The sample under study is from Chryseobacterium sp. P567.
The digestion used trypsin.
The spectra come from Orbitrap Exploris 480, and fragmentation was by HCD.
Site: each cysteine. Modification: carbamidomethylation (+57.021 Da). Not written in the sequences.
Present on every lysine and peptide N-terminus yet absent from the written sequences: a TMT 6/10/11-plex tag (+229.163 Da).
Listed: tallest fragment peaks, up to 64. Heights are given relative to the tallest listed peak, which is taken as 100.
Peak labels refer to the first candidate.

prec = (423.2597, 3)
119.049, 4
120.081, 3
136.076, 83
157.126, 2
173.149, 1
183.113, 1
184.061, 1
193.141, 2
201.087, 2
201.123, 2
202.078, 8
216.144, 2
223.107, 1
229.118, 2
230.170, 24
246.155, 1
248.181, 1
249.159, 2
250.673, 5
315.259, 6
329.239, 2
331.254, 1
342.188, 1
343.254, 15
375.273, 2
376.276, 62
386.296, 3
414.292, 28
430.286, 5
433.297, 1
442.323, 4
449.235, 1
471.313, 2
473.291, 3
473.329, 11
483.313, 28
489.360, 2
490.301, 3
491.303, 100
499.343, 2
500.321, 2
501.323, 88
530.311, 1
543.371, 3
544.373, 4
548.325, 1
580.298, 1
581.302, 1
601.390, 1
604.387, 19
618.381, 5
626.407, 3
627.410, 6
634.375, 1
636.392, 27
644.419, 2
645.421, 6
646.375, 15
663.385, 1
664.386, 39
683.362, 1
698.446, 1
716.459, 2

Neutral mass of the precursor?
Neutral mass = 3 × (m/z − 1.00728) = 1266.757 Da.

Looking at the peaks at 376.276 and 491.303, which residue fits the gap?
The difference is 115.027, which corresponds to aspartate (D), residue mass 115.027.

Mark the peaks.
136.076	immonium Y
201.123	int. LD-CO
229.118	int. LD
230.170	intact tag
246.155	y2++
315.259	a1+
343.254	b1+
376.276	y1+
386.296	a2+
414.292	b2+
473.291	y2-H2O+
473.329	a3+
483.313	b3-H2O+
491.303	y2+
501.323	b3+
604.387	y3+
636.392	a4+
646.375	b4-H2O+
664.386	b4+

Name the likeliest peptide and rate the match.
1) LASYLDK - 95%

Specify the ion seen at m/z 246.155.
At m/z 246.155: y2++, corresponding to the last 2 residues (DK), charge 2+.

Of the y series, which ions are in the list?
y1, y2 and y3.

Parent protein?
Keratin, type I cytoskeletal 9 (KRT9, P35527, Homo sapiens), residues 164 to 170; it is shared, with other genes numbering 4.